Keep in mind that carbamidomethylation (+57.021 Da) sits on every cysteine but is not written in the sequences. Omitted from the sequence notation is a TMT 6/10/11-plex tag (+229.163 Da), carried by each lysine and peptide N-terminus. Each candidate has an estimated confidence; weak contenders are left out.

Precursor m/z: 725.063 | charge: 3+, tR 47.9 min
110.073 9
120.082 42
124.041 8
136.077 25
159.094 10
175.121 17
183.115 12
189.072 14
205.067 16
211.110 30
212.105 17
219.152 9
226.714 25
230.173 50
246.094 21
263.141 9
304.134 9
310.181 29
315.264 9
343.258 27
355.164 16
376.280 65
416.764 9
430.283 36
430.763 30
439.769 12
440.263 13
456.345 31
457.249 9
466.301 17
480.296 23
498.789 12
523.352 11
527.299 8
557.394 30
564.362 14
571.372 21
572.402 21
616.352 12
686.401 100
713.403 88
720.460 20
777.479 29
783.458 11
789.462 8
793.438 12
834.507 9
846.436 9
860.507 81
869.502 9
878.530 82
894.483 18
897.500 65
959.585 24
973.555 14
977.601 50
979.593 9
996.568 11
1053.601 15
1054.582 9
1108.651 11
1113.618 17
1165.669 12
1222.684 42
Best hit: LLDDPNVGM(+15.99)LFPADAIAR, 0.50 / LLDDPNVGM(+15.99)IFPADAIAR, 0.50
These differ only by I and L, which have the same mass.
Neutral mass: 2172.167 Da
Interpreted peaks for the leading candidate:
120.082 → imm(F)
175.121 → y1
230.173 → tag ion
304.134 → VGM(+15.99) internal
315.264 → a1
343.258 → b1
355.164 → PADA internal
430.283 → y4
456.345 → b2
527.299 → y5-H2O
571.372 → b3
616.352 → y6
686.401 → b4
713.403 → y7
783.458 → b5
869.502 → a6
897.500 → b6
973.555 → y9
996.568 → b7
1053.601 → b8
1113.618 → y11-CH4SO

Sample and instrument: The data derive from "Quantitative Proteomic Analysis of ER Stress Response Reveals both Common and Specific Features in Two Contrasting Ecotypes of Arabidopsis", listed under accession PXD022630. The sample originates from Arabidopsis thaliana. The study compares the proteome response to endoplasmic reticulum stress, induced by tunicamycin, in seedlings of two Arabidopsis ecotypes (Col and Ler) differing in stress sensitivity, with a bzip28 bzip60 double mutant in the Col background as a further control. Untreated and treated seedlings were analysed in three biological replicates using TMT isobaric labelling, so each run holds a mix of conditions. Experimental condition: material: whole seedlings. The enzyme used for digestion was trypsin. Tandem mass spectra were obtained on Q Exactive by means of HCD fragmentation.